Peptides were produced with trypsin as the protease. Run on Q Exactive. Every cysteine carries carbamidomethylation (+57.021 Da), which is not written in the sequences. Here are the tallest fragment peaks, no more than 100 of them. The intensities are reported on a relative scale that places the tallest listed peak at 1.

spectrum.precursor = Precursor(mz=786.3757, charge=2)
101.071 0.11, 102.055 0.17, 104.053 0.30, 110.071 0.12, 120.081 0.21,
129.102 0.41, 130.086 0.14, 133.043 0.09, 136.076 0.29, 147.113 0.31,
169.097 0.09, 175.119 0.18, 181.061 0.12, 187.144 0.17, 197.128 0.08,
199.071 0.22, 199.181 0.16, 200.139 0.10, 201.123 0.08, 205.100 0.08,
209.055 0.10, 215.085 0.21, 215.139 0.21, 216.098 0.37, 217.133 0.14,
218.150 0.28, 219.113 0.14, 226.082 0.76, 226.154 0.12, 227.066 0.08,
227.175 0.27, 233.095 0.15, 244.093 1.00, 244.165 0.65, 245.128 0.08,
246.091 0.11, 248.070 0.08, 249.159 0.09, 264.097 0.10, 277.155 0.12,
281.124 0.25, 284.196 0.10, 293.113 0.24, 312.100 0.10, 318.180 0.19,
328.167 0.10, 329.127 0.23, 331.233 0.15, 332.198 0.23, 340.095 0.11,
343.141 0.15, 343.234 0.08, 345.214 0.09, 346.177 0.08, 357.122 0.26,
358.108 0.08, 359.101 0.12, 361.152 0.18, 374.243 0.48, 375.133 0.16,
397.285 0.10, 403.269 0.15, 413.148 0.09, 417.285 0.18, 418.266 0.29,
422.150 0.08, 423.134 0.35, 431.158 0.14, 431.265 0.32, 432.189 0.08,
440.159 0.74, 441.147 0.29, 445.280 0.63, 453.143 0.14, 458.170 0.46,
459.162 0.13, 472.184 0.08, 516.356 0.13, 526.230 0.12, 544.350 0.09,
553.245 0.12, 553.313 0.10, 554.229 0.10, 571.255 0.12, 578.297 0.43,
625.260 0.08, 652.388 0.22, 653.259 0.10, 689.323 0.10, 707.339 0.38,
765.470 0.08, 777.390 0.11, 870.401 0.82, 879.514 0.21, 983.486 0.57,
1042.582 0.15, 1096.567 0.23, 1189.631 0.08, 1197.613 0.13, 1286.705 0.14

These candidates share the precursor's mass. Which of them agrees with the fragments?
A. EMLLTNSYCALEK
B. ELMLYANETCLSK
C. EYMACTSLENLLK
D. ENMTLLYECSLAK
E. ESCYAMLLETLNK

Result: D, ENMTLLYECSLAK.

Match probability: 0.99
Fragment assignments: a1 = 102.055 | immonium M = 104.053 | y1-H2O = 129.102 | y1-NH3 = 130.086 | immonium C(cam) = 133.043 | immonium Y = 136.076 | y1 = 147.113 | y2-H2O = 200.139 | y2-NH3 = 201.123 | a2 = 216.098 | y2 = 218.150 | b2-H2O = 226.082 | b2-NH3 = 227.066 | b2 = 244.093 | MTL-H2O internal = 328.167 | y3 = 331.233 | CSL-H2O internal = 343.141 | MTL internal = 346.177 | b3-H2O = 357.122 | b3-NH3 = 358.108 | CSL internal = 361.152 | b3 = 375.133 | y4 = 418.266 | CSLA internal = 432.189 | YEC internal = 453.143 | b4-H2O = 458.170 | b5-H2O = 571.255 | y5 = 578.297 | y6-H2O = 689.323 | y6 = 707.339 | y7 = 870.401 | y8 = 983.486 | y9 = 1096.567 | y10 = 1197.613